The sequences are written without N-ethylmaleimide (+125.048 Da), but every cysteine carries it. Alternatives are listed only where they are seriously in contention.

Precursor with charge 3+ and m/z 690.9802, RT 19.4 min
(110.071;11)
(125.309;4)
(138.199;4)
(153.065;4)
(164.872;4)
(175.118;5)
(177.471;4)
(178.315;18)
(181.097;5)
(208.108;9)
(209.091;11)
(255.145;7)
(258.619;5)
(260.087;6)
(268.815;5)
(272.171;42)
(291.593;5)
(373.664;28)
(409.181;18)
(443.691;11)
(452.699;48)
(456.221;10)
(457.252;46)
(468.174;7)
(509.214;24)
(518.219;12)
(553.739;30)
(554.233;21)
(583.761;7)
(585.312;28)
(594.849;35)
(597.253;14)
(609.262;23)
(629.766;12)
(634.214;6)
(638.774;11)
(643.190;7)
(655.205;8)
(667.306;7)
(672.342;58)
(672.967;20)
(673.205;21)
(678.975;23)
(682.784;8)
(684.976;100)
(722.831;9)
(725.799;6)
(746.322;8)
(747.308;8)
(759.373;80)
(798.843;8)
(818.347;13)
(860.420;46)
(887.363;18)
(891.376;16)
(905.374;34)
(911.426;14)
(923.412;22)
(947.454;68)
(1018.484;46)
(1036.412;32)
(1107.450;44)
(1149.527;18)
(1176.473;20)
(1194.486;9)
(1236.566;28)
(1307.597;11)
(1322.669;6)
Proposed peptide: QPSGDAAHASMASTSSQGQPR
Probability: 0.99
Mods: none
Formula: C81H131N29O33S
Theoretical neutral mass: 2069.9185 Da
Precursor mass error: +0.1 ppm
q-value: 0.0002
Source protein: DNA helicase (FGENESH: predicted gene_2.97, A0A0K3C8U2)
Order taken from the database: Q1-P2, S3-A7, G18-Q19
Marked peaks: p-H2O 3+ = 684.976 | y7 = 759.373 | y9 = 947.454 | y6 = 672.342 | b10-H2O 2+ = 452.699 | y8 = 860.420 | y10 = 1018.484 | y4 = 457.252 | b12-NH3 = 1107.450 | y2 = 272.171 | b10-NH3 = 905.374 | b11-NH3 = 1036.412 | b12-H2O 2+ = 553.739 | b8-H2O 2+ = 373.664 | y5 = 585.312 | y12 = 1236.566 | b7-H2O = 609.262 | y19 2+ = 923.412 | b12-NH3 2+ = 554.233 | y11 = 1149.527 | b9-H2O 2+ = 409.181 | b19-H2O 2+ = 891.376 | b13-H2O 2+ = 597.253 | b9-NH3 = 818.347 | b11-H2O 2+ = 518.219 | b2-NH3 = 209.091 | y13 = 1307.597 | imm. H = 110.071 | b13-NH3 = 1194.486 | y14 2+ = 722.831 | b2-H2O = 208.108 | b8-H2O = 746.322 | b8-NH3 = 747.308 | b17-H2O 2+ = 798.843 | y2-NH3 = 255.145 | b5-NH3 = 468.174 | SGD internal = 260.087 | y1 = 175.118

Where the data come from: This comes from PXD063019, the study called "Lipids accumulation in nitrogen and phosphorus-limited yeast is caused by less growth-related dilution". Species listed for the study: Yarrowia lipolytica and Rhodotorula toruloides. Conditions of this sample: strain: IFO0880; material: cells; method: label-free data-dependent acquisition, Orbitrap Fusion Lumos. The proteins underwent trypsin digestion. The spectra were recorded with HCD fragmentation.